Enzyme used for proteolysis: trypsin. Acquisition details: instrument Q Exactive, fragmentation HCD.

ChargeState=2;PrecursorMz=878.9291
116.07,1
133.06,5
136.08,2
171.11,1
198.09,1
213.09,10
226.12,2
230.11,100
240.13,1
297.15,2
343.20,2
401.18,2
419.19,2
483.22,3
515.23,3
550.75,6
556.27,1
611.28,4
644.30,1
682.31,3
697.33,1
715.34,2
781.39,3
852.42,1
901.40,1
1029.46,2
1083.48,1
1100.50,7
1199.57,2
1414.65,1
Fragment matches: {"133.06": "y1 +N", "230.11": "y2 +P", "343.20": "y3 +L", "419.19": "b4", "644.30": "b6 +PQ", "715.34": "b7 +A", "901.40": "b9 +GE", "1029.46": "b10 +Q", "1100.50": "b11 +A", "1199.57": "b12 +V", "1414.65": "b15 +ASG", "213.09": "y2-NH3", "401.18": "b4-H2O", "697.33": "b7-H2O", "171.11": "AV internal", "226.12": "PQ internal", "297.15": "PQA internal", "483.22": "PQAGE internal", "611.28": "PQAGEQ internal", "136.08": "Y immonium"}
Likeliest peptide: YGPTPQAGEQAVASGLPN
Confidence: near certain, 99%
PTMs: none
Molecular formula: C76H117N21O27
Error: +0.5 ppm
Explained intensity: 88%